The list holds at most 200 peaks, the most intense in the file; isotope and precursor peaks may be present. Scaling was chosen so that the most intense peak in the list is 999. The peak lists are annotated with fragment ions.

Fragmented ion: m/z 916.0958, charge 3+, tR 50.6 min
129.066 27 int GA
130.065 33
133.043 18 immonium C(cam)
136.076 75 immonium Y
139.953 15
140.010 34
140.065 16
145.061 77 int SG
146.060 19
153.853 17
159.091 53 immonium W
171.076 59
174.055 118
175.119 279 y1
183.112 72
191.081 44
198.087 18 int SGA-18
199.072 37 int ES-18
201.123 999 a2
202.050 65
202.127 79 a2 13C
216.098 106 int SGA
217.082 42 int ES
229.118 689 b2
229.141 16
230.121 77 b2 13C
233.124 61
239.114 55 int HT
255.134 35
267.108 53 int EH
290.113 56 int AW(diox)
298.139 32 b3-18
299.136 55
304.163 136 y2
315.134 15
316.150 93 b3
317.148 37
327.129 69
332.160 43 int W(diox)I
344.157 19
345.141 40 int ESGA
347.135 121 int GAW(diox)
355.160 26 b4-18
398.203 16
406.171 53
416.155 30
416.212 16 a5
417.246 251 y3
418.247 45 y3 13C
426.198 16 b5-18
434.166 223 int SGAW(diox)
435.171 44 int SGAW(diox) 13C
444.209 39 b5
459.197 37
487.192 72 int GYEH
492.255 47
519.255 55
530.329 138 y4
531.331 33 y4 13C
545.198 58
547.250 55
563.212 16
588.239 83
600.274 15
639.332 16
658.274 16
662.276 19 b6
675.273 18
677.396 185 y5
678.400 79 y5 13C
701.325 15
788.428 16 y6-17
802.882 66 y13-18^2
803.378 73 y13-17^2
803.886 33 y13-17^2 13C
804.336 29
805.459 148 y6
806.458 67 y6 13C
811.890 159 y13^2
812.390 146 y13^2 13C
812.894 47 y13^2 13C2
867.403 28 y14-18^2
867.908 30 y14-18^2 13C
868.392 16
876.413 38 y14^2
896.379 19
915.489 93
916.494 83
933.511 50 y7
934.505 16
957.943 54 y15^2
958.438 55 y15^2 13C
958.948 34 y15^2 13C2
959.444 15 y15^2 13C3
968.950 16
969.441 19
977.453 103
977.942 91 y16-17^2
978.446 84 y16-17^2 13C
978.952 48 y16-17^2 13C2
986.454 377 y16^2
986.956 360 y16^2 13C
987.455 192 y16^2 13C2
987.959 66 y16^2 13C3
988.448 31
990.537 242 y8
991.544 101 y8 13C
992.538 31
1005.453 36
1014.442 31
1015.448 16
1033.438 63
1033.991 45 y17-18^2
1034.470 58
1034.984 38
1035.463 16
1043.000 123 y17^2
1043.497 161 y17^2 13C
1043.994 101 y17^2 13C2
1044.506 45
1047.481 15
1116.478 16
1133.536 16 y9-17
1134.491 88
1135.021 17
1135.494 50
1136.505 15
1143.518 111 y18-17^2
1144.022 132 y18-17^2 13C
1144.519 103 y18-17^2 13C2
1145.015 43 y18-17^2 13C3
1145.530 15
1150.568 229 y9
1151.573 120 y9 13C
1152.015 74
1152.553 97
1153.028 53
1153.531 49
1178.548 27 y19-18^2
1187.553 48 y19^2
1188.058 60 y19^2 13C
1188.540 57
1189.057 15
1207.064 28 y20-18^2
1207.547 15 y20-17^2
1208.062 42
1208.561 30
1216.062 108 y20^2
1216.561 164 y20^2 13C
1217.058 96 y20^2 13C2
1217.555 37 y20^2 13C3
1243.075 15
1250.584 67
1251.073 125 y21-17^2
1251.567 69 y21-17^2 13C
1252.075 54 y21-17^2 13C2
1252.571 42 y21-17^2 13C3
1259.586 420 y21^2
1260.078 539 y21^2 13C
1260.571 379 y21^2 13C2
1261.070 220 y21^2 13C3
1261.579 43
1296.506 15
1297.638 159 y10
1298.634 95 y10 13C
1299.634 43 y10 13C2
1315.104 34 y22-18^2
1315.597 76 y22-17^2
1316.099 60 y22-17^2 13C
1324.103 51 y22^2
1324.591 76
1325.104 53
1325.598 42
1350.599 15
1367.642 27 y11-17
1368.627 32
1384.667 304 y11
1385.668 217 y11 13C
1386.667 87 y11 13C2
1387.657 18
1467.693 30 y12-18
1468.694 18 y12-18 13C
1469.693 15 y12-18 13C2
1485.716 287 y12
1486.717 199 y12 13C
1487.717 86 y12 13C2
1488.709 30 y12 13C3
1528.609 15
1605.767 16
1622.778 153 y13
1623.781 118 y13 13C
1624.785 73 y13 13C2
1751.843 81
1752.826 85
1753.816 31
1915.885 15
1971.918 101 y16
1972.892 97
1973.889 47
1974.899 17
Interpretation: VESGAW(diox)IGYEHTSFC(cam)GQQFILER [probable, 90%]
Mods: dioxidation on W6 and carbamidomethylation on C15 | Molecular formula: C122H176N32O39S | Calculated mass: 2745.2493 Da | Precursor error: +5.9 ppm | Bonds covered: 22 of 22 | Species: Homo sapiens | Order taken from the database: none

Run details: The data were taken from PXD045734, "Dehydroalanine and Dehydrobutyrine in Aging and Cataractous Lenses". The biological material was derived from Homo sapiens. Lens regions homogenized and split into water-soluble, urea-soluble and urea-insoluble fractions; reduced, alkylated, trypsin-digested, STAGE-tip cleaned; nanoLC C18 90-min gradient, Q Exactive Plus, data-dependent HCD MS/MS. Sample conditions: material: lens fiber cells; extract: urea-insoluble fraction; lens region: inner nucleus. The protein sample was treated with trypsin for digestion. The method of fragmentation was HCD.